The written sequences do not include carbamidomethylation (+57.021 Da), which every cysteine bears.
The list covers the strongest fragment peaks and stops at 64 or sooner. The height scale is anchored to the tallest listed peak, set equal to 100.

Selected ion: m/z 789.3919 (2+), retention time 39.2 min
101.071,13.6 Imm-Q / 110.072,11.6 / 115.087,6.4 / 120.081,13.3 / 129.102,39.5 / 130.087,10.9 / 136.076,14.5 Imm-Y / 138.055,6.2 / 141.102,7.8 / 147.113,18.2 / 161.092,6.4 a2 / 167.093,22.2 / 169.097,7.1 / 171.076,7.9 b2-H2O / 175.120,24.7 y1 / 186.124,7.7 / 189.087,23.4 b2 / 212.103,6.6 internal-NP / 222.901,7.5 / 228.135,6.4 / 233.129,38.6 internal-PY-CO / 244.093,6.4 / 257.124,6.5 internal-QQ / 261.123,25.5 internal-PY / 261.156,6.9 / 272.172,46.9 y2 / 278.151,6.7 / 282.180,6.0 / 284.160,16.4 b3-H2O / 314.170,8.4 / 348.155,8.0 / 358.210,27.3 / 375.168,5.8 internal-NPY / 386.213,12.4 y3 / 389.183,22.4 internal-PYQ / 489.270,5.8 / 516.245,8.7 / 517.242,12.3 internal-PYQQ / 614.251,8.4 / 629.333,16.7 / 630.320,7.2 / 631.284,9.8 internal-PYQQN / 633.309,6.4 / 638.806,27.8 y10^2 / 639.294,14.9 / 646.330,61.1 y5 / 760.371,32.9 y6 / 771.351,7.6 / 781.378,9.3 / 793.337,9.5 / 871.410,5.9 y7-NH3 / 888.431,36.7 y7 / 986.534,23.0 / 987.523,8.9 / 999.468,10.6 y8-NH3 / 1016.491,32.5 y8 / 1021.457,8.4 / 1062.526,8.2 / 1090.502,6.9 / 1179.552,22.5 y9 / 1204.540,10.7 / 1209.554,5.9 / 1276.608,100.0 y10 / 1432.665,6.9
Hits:
1. TSIPYQQNPYNPR (99%)
Mods: none
Elemental formula: C70H104N20O22
Error: +3.7 ppm
Share of listed intensity explained: 60%
Protein match: Actin-binding LIM protein 3 (ABLIM3, O94929)
Residues: 3-15
Measured neutral mass: 1576.769 Da
Order not shown by the fragments: T1-S2, P9-Y10

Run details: Taxon: Homo sapiens. Conditions of this sample: material: liver tissue; method: LC-MS/MS, Q Exactive HF. Spectra were acquired by HCD fragmentation.